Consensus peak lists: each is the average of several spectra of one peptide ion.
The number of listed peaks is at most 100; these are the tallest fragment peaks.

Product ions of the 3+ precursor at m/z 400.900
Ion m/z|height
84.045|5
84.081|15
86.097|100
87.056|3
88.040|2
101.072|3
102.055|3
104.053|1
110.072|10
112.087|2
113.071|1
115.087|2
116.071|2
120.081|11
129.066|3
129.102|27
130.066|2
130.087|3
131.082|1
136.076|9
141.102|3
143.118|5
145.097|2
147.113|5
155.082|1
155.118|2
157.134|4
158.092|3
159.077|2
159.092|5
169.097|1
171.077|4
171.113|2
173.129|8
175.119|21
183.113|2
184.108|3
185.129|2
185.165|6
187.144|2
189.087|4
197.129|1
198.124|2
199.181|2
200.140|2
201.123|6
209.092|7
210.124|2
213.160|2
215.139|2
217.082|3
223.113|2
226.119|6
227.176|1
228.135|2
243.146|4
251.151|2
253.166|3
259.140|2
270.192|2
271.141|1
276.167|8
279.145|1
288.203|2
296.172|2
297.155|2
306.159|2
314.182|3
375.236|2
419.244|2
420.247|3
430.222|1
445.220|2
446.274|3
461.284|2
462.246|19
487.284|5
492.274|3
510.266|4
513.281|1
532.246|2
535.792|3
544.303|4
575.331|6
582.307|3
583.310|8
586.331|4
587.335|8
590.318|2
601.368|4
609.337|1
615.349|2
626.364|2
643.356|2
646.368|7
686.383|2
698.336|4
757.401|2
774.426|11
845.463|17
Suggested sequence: INKAQALWTR - confident, 99%
Molecular formula: C54H89N17O14
Intensity explained: 53%
Protein: Chaperone protein HtpG (htpG, P0A6Z3)
Species: Escherichia coli
Order not shown by the fragments: none
What each peak is:
immonium L/I 86.097
y1 175.119
y3 462.246
y7 845.463
immonium K-17 84.081
y6 774.426
y2 276.167
y5 646.368
y4 575.331
immonium Q-17 84.045
y8^2 487.284
immonium W 159.092
y9^2 544.303
internal NK 243.146
internal AL-28 157.134
immonium N 87.056
immonium Q 101.072
internal NKA 314.182
y1-17 158.092
y9-17^2 535.792
b6 626.364
internal AL 185.129
y2-17 259.140
b2 228.135
y3-17^2 223.113
immonium R-17 112.087
b2-18 210.124
y6-17 757.401
y3-17 445.220
a2 200.140
internal AQA 271.141
b6-17 609.337

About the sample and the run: Species: Escherichia coli. Which fragmentation method? HCD.